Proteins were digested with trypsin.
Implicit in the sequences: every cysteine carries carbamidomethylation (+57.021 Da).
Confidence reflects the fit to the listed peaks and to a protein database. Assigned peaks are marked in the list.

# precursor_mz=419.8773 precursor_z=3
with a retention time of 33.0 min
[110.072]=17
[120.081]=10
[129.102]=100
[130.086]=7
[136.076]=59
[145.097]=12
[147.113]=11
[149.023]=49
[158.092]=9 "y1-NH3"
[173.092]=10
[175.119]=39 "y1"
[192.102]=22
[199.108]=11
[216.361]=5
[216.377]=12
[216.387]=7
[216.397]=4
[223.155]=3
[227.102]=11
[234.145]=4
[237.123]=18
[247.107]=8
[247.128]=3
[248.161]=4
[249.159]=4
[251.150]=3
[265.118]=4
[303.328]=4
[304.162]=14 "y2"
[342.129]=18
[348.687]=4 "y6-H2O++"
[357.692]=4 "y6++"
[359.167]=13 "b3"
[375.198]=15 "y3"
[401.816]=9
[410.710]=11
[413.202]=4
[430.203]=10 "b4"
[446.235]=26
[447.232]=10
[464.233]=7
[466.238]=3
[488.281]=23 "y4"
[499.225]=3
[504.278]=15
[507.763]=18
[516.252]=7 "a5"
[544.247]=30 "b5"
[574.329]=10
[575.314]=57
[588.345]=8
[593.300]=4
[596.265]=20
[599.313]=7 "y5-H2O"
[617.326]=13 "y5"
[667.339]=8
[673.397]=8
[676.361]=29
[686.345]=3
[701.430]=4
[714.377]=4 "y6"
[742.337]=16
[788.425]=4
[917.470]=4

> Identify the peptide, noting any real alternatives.
1. RSDANPEIAER [99%]

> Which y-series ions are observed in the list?
y1, y2, y3, y4, y5 and y6.